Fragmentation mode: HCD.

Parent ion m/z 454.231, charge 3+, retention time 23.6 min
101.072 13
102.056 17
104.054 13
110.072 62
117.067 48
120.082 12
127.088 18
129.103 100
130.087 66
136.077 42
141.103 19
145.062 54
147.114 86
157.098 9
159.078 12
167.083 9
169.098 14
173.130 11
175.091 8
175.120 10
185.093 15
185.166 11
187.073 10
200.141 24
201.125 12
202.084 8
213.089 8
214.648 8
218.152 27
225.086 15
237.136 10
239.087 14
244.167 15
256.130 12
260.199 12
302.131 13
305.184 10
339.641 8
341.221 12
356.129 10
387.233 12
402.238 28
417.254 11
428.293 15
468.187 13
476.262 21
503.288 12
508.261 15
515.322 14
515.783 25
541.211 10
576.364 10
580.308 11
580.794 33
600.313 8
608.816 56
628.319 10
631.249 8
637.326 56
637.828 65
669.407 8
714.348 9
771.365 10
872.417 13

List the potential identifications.
SGGEERLETPSAK
P(correct): 99%
Also possible: -

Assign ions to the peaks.
102.056 (immonium E) | 117.067 (a_2) | 129.103 (y_1-H2O) | 130.087 (y_1-NH3) | 145.062 (b_2) | 147.114 (y_1) | 200.141 (y_2-H2O) | 201.125 (y_2-NH3) | 202.084 (b_3) | 218.152 (y_2) | 256.130 (int. PSA) | 305.184 (y_3) | 402.238 (y_4) | 503.288 (y_5) | 515.783 (y_9++) | 580.308 (y_10++) | 608.816 (y_11++) | 628.319 (y_12-H2O++) | 637.326 (y_12++) | 637.828 (y_12++ M+1)

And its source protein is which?
Long-chain specific acyl-CoA dehydrogenase, mitochondrial (ACADL, P28330), residues 30 to 42.